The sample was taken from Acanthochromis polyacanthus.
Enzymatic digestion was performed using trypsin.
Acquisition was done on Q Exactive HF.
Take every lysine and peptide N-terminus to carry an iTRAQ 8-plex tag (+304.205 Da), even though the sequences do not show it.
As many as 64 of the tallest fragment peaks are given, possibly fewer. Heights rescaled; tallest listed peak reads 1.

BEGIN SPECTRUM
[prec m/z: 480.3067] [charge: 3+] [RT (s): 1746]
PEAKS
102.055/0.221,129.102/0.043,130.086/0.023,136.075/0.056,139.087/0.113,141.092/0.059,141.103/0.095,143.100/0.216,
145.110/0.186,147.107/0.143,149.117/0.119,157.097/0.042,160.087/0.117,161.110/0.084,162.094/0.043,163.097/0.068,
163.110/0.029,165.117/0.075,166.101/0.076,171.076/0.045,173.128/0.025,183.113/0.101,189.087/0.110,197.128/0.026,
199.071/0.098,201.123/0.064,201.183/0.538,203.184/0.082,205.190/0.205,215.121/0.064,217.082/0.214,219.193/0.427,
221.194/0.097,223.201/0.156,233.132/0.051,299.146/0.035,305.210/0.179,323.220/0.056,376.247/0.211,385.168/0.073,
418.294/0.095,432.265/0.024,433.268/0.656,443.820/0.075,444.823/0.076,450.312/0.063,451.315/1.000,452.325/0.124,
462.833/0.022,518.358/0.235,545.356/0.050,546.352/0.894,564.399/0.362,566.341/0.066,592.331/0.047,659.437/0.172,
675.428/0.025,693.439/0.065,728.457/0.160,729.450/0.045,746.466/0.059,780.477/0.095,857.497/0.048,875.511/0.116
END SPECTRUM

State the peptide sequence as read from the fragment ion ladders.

At charge 3+, a precursor m/z of 480.3067 gives a neutral mass of 1437.898 Da.

Beginning at water plus a proton (19.018), read the y ions from the C-terminus:
y1 451.315: +432.297 = K(+304.21)
y2 564.399: +113.084 = L/I
y3 693.439: +129.040 = E
y4 780.477: +87.038 = S
Gap between the last y ion and the whole peptide (MH+): 658.43 = a stretch that the mass alone does not identify

Reading the b ions from the N-terminus, with a proton (1.007) as the start:
b1 376.247: +375.240 = A with the terminal +304.21
b2 433.268: +57.021 = G
b3 546.352: +113.084 = L/I
b4 659.437: +113.085 = L/I
b5 746.466: +87.029 = S
b6 875.511: +129.045 = E
(MH+ - H2O) less the final b ion: 545.38 = perhaps K(+304.21) + L/I (order unknown)

It matches AGLLSELK, which is 1437.902 Da by calculation. Note that the steps do not separate L from I.

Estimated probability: 99%
Marked peaks:
451.315 → y1
546.352 → b3
433.268 → b2
564.399 → y2
518.358 → a3
102.055 → E immonium
217.082 → int. SE
376.247 → b1
305.210 → whole tag
659.437 → b4
728.457 → b5-H2O
875.511 → b6
189.087 → int. SE-CO
183.113 → int. LS-H2O
199.071 → int. SE-H2O
780.477 → y4
693.439 → y3
201.123 → int. LS
746.466 → b5
857.497 → b6-H2O
675.428 → y3-H2O
173.128 → int. LS-CO